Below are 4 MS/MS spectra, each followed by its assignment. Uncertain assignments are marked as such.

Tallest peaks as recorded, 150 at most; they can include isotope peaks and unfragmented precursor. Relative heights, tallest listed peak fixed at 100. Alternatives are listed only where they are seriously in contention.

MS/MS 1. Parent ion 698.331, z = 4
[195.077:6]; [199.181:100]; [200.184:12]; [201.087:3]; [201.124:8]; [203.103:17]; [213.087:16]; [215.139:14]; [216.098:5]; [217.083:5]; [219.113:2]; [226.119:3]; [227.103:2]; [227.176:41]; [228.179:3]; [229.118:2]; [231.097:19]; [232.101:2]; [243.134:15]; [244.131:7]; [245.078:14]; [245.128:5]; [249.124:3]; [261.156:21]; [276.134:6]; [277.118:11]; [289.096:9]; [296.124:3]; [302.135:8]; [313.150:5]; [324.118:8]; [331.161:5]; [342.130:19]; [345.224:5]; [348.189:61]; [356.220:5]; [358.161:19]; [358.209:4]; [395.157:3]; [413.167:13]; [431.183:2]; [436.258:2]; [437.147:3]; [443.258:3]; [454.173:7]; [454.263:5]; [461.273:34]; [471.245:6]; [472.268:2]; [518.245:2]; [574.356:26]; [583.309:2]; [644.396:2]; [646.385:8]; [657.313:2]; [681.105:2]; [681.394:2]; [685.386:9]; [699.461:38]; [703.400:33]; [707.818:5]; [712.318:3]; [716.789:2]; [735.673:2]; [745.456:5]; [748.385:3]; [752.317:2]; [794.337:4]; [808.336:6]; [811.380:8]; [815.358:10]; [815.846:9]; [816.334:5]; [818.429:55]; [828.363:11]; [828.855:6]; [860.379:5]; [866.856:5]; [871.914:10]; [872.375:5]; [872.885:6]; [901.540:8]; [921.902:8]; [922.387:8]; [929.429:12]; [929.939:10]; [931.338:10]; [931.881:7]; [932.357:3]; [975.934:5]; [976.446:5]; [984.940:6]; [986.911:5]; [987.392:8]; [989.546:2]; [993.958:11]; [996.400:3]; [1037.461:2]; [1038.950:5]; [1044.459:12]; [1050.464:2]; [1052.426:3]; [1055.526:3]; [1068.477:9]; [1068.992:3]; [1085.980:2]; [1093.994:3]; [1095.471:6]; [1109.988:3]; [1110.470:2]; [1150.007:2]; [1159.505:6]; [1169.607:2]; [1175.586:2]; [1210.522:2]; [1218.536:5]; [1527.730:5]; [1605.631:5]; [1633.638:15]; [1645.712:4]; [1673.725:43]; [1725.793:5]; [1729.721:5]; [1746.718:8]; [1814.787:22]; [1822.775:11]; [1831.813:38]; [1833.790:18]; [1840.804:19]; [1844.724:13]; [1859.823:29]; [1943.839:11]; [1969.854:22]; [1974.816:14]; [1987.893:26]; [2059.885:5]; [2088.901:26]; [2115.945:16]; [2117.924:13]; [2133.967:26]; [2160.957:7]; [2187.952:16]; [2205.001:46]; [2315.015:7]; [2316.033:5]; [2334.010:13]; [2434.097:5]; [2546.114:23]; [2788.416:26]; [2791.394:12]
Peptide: unassigned

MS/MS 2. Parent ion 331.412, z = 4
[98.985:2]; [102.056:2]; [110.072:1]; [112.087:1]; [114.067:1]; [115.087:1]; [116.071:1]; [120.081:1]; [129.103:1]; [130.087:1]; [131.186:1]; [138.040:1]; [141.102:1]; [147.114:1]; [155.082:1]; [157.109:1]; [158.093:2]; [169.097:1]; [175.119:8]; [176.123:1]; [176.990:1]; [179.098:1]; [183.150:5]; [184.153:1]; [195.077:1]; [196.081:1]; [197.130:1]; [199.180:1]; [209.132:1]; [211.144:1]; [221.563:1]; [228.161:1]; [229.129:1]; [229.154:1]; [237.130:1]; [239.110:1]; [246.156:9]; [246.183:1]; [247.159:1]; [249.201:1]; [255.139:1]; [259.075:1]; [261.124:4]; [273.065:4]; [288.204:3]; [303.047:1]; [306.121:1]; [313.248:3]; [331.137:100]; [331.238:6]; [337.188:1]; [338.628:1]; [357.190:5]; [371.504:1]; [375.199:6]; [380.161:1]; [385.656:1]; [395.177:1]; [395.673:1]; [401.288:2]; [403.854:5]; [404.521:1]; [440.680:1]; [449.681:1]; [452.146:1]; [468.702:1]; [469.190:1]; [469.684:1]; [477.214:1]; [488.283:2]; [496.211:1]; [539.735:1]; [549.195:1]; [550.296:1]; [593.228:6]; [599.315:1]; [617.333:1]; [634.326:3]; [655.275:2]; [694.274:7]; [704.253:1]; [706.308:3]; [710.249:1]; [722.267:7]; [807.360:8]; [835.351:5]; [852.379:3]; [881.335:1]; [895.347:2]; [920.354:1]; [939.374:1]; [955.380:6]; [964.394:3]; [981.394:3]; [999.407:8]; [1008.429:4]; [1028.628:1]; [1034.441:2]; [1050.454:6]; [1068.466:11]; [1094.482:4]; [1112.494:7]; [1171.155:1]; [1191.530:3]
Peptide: LPLTQDEIEAR with a calcium ion in place of two protons (+37.947 Da); the site is not settled
Confidence: probable
Could also be: none close
Protein's organism: Sordaria macrospora
Identified fragments:
| m/z | ion |
|---|---|
| 102.056 | imm E |
| 112.087 | imm R-NH3 |
| 157.109 | y1-H2O+ |
| 158.093 | y1-NH3+ |
| 175.119 | y1+ |
| 176.123 | y1+ isotope |
| 179.098 | y3-H2O++ |
| 183.150 | a2+ |
| 184.153 | a2+ isotope |
| 211.144 | b2+ |
| 229.129 | y2-NH3+ |
| 246.156 | y2+ |
| 247.159 | y2+ isotope |
| 357.190 | y3-H2O+ |
| 375.199 | y3+ |
| 385.656 | y6++ |
| 440.680 | y7-H2O++ |
| 449.681 | y7++ |
| 488.283 | y4+ |
| 593.228 | int. PLTQD(+37.95) |
| 599.315 | y5-H2O+ |
| 617.333 | y5+ |
| 706.308 | b6+ |
| 722.267 | int. PLTQD(+37.95)E |
| 807.360 | a7+ |
| 835.351 | b7+ |
| 881.335 | y7-NH3+ |
| 981.394 | y8-H2O+ |
| 999.407 | y8+ |
| 1094.482 | y9-H2O+ |
| 1112.494 | y9+ |
| 1191.530 | y10-H2O+ |

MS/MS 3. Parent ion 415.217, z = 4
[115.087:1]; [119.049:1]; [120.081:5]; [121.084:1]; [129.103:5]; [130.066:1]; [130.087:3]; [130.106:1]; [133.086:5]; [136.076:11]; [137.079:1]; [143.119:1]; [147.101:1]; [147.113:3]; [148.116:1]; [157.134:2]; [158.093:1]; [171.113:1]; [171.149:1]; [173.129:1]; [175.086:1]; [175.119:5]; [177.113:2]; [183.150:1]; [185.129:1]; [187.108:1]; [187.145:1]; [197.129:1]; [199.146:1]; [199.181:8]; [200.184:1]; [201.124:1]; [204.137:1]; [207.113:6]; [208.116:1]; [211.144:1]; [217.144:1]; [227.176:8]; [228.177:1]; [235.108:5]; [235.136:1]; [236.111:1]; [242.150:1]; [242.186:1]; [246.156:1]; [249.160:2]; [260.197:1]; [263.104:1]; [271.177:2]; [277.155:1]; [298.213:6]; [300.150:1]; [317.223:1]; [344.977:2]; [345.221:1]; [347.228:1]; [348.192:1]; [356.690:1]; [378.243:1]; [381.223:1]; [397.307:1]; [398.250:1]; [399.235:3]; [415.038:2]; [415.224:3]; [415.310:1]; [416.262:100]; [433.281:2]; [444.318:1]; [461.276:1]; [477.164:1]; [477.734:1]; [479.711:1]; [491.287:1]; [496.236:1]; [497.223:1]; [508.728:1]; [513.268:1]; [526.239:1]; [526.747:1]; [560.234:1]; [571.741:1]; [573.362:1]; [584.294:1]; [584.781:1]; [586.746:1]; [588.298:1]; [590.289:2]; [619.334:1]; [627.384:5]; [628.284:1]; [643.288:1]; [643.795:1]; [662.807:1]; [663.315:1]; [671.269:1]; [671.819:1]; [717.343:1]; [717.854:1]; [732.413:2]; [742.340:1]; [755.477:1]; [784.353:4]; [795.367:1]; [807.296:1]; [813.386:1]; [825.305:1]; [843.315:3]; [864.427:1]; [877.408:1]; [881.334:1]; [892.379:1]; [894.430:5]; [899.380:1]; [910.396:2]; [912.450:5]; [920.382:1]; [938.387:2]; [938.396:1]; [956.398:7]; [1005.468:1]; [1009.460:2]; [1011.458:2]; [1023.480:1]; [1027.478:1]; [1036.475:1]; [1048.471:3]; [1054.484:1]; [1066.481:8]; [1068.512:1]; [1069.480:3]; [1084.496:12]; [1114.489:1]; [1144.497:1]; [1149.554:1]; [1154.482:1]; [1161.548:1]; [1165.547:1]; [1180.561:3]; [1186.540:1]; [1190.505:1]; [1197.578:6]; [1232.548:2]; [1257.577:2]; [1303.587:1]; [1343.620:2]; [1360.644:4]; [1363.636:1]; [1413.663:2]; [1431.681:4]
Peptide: LLAYLGDVAVNGSSIK with a calcium ion in place of two protons (+37.947 Da); the site is not settled
Confidence: probable
Could also be: none close
Protein's organism: Sordaria macrospora
Identified fragments:
| m/z | ion |
|---|---|
| 129.103 | y1-H2O+ |
| 130.087 | y1-NH3+ |
| 130.106 | y1-H2O+ isotope |
| 136.076 | imm Y |
| 137.079 | imm Y isotope |
| 143.119 | int. LG-CO |
| 147.113 | y1+ |
| 148.116 | y1+ isotope |
| 157.134 | int. LA-CO |
| 171.113 | int. LG |
| 173.129 | int. SI-CO |
| 185.129 | int. LA |
| 199.181 | a2+ |
| 200.184 | a2+ isotope |
| 201.124 | int. SI |
| 207.113 | int. AY-CO |
| 208.116 | int. AY-CO isotope |
| 227.176 | b2+ |
| 228.177 | b2+ isotope |
| 235.108 | int. AY |
| 236.111 | int. AY isotope |
| 242.186 | y2-H2O+ |
| 249.160 | int. YL-CO |
| 260.197 | y2+ |
| 277.155 | int. YL |
| 298.213 | b3+ |
| 347.228 | y3+ |
| 348.192 | int. LAY |
| 433.281 | a4+ |
| 461.276 | b4+ |
| 491.287 | y5+ |
| 588.298 | y6-NH3+ |
| 590.289 | y12-H2O++ |
| 671.819 | y13-H2O++ |
| 784.353 | b7+ |
| 1009.460 | y10-H2O+ |
| 1027.478 | y10+ |
| 1066.481 | y11-H2O+ |
| 1084.496 | y11+ |
| 1149.554 | b11-H2O+ |
| 1180.561 | y12-NH3+ |
| 1197.578 | y12+ |
| 1343.620 | y13-NH3+ |
| 1360.644 | y13+ |
| 1413.663 | y14-H2O+ |
| 1431.681 | y14+ |

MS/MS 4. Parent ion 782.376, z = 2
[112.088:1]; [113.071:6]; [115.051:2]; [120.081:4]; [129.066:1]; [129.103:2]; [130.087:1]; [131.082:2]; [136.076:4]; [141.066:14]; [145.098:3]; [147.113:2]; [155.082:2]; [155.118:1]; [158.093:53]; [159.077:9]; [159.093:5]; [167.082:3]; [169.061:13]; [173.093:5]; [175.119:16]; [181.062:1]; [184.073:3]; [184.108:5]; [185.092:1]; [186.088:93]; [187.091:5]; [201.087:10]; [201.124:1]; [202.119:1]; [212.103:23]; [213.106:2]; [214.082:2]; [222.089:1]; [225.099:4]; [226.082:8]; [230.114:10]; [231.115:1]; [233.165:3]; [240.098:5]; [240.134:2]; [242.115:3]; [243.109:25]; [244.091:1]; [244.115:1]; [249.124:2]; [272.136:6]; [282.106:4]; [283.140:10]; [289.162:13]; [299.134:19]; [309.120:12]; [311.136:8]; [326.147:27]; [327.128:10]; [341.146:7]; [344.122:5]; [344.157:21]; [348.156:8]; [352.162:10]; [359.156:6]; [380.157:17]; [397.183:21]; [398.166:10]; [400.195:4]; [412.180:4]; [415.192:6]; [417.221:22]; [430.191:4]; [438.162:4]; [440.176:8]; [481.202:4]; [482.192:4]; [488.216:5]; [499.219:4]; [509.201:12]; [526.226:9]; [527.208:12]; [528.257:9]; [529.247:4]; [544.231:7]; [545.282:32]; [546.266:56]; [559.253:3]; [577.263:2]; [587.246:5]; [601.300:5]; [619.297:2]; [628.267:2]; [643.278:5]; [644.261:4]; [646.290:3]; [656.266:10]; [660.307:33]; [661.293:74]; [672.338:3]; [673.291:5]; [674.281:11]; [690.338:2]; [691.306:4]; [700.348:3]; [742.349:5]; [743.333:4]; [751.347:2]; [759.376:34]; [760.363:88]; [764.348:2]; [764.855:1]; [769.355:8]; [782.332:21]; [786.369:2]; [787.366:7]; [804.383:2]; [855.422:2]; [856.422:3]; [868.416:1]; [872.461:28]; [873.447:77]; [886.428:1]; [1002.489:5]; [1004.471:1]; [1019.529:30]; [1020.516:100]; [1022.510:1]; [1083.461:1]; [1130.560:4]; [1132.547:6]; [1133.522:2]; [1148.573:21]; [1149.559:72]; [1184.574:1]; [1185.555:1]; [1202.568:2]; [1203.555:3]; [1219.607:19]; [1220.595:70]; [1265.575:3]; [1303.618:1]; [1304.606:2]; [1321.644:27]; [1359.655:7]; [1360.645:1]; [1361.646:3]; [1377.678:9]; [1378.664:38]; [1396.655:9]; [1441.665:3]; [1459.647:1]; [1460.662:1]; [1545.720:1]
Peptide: NAGTAEFLVDQ(+0.98)QNR
Confidence: probable
Could also be: none close
Modified residues: deamidation on Q11; Monoisotopic mass: 1562.7325 Da; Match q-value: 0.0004; Protein's organism: Sordaria macrospora
Identified fragments:
| m/z | ion |
|---|---|
| 112.088 | imm R-NH3 |
| 120.081 | imm F |
| 129.066 | int. AG |
| 131.082 | int. GT-CO |
| 141.066 | int. GT-H2O |
| 145.098 | int. TA-CO |
| 155.082 | int. TA-H2O |
| 158.093 | a2+ |
| 159.077 | int. GT |
| 169.061 | b2-NH3+ |
| 173.093 | int. TA |
| 175.119 | y1+ |
| 186.088 | b2+ |
| 187.091 | b2+ isotope |
| 201.087 | int. AE |
| 212.103 | int. AGT-H2O |
| 213.106 | int. AGT-H2O isotope |
| 225.099 | b3-H2O+ |
| 226.082 | b3-NH3+ |
| 230.114 | int. AGT |
| 231.115 | int. AGT isotope |
| 243.109 | b3+ |
| 244.115 | b3+ isotope |
| 272.136 | y2-NH3+ |
| 289.162 | y2+ |
| 326.147 | b4-H2O+ |
| 327.128 | b4-NH3+ |
| 344.157 | b4+ |
| 348.156 | int. AEF |
| 359.156 | int. GTAE |
| 397.183 | b5-H2O+ |
| 398.166 | b5-NH3+ |
| 400.195 | y3-NH3+ |
| 415.192 | b5+ |
| 417.221 | y3+ |
| 526.226 | b6-H2O+ |
| 527.208 | b6-NH3+ |
| 528.257 | y4-H2O+ |
| 544.231 | b6+ |
| 546.266 | y4+ |
| 643.278 | y5-H2O+ |
| 644.261 | y5-NH3+ |
| 661.293 | y5+ |
| 673.291 | b7-H2O+ |
| 674.281 | b7-NH3+ |
| 691.306 | b7+ |
| 742.349 | y6-H2O+ |
| 743.333 | y6-NH3+ |
| 760.363 | y6+ |
| 787.366 | b8-NH3+ |
| 804.383 | b8+ |
| 856.422 | y7-NH3+ |
| 873.447 | y7+ |
| 886.428 | b9-NH3+ |
| 1020.516 | y8+ |
| 1149.559 | y9+ |
| 1203.555 | y10-NH3+ |
| 1220.595 | y10+ |
| 1303.618 | y11-H2O+ |
| 1304.606 | y11-NH3+ |
| 1321.644 | y11+ |
| 1361.646 | y12-NH3+ |
| 1378.664 | y12+ |

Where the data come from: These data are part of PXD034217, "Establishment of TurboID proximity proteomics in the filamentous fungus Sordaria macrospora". Origin (species): Sordaria macrospora. The study establishes TurboID-based proximity labeling (BioID) in the filamentous fungus Sordaria macrospora, using the STRIPAK complex interactor SCI1 as bait. Four biological replicates of a deletion strain complemented with SCI1-TurboID and four of a control strain expressing free TurboID were biotin-boosted, and biotinylated proteins were affinity-enriched and quantified label-free. Proteolytic enzyme: trypsin. The mass spectrometer was Q Exactive HF. Fragment peaks have been charge-reduced to 1+ wherever their charge could be determined.